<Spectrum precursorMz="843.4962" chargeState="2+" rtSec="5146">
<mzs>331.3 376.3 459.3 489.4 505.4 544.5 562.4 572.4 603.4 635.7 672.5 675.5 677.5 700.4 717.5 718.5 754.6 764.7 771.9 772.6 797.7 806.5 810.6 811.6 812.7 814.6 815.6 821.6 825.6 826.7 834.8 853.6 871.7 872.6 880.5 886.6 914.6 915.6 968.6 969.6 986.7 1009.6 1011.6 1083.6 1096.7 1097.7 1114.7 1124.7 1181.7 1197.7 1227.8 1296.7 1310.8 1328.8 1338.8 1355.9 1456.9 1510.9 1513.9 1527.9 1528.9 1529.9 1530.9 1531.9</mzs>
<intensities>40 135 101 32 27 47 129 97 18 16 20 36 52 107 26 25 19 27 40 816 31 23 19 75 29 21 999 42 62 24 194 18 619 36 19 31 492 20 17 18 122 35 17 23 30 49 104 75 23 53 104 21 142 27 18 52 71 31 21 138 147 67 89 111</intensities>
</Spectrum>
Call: [TMT6plex]-TQLQDVPLGEK[TMT6plex]
ID confidence: 0.99
Elemental formula: C69[13C]8H130N16[15N]2O23
Theoretical neutral mass: 1684.9765 Da
Error: +0.8 ppm
Backbone bonds with an ion: 10 of 10
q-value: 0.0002
Protein: Lysine-specific histone demethylase 2 (KDM1B, Q8NB78)
Location: 502-512
Measured neutral mass: 1684.978 Da
Order not shown by the fragments: none
Fragment assignments: 376.3 is y1, 505.4 is y2, 562.4 is y3, 675.5 is y4, 772.6 is y5, 871.7 is y6, 986.7 is y7, 1114.7 is y8, 1227.8 is y9, 1355.9 is y10, 331.3 is b1, 459.3 is b2, 572.4 is b3, 700.4 is b4, 815.6 is b5, 914.6 is b6, 1011.6 is b7, 1124.7 is b8, 1181.7 is b9, 1310.8 is b10, 754.6 is y5-H2O, 853.6 is y6-H2O, 969.6 is y7-NH3, 1097.7 is y8-NH3, 1338.8 is y10-NH3, 672.5 is a4, 886.6 is a6, 834.8 is parent-H2O++, 872.6 is y6 isotope, 915.6 is b6 isotope

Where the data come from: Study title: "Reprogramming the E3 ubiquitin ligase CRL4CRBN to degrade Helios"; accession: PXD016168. Sample: Homo sapiens. The sample: run type: fraction series; strain: Jurkat; material: cells; health: T-cell acute lymphoblastic leukemia cell line; time: 4 hours; tmt channels: vehicle (DMSO) x3, ALV1 1 µM, ALV2 1 µM; fraction: 16. Peptides were produced with trypsin as the protease. Instrument and fragmentation method: Orbitrap Fusion Lumos, CID. Fragment tolerance: 0.5 m/z.